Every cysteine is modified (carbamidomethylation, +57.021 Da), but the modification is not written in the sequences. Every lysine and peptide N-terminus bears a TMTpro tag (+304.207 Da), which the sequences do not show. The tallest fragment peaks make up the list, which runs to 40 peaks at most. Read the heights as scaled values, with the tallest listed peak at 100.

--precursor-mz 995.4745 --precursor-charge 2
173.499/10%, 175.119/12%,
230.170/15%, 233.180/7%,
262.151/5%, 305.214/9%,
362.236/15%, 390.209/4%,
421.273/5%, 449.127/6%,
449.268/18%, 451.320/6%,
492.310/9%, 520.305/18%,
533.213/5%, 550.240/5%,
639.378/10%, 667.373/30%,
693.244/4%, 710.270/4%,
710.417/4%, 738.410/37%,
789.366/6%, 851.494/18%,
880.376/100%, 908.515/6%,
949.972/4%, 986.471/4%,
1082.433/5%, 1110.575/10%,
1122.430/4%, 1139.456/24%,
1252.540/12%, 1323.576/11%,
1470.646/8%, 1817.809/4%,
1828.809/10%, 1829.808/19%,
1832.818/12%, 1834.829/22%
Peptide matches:
* GSAFAIGSDGLCCQSR | 0.99
Modified residues: only the fixed ones | Formula: C75[13C]7H133N23[15N]2O28S2 | Precursor error: -1.2 ppm | Share of listed intensity explained: 78% | Cleavages seen: 13 of 15 | From protein: ATP-dependent RNA helicase DDX1 (Ddx1, Q641Y8) | Observed mass: 1988.934 Da | Residues whose order the peaks leave open: S8-D9, G10-L11
Assignments:
| m/z | ion |
|---|---|
| 175.119 | y1 |
| 262.151 | y2 |
| 305.214 | tag ion |
| 362.236 | b1 |
| 390.209 | y3 |
| 421.273 | a2 |
| 449.127 | internal-CCQ |
| 449.268 | b2 |
| 492.310 | a3 |
| 520.305 | b3 |
| 533.213 | y4-NH3 |
| 550.240 | y4 |
| 639.378 | a4 |
| 667.373 | b4 |
| 693.244 | y5-NH3 |
| 710.270 | y5 |
| 710.417 | a5 |
| 738.410 | b5 |
| 851.494 | b6 |
| 880.376 | y7 |
| 908.515 | b7 |
| 986.471 | precursor-H2O²⁺ |
| 1082.433 | y9 |
| 1110.575 | b9 |
| 1122.430 | y10-NH3 |
| 1139.456 | y10 |
| 1252.540 | y11 |
| 1323.576 | y12 |
| 1470.646 | y13 |

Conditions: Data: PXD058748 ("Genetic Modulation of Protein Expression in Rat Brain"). In terms of species, the sample is from Rattus norvegicus. The protease used was trypsin. Instrument used: Orbitrap Fusion. Fragmentation used: HCD.